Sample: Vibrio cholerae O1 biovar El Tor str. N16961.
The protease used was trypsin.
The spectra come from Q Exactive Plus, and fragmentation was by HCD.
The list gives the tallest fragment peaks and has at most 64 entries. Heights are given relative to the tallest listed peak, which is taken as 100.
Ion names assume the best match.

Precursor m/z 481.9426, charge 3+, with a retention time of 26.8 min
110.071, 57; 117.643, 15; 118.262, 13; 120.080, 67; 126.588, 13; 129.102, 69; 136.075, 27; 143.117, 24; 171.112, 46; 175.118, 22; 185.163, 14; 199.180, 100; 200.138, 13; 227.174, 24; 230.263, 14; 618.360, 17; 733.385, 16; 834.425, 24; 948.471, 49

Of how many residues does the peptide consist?
Residues: 13.

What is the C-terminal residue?
R, arginine.

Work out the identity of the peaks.
175.118 y1 +R, 618.360 y5, 733.385 y6 +D, 834.425 y7 +T, 948.471 y8 +N, 227.174 b2 +LI, 199.180 a2, 143.117 int(VA-CO), 171.112 int(VA)

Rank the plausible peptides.
LIVAVNTDESVKR - almost certain, 99%

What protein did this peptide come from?
Bifunctional protein HldE (hldE, A5F5J2), residues 370 to 382.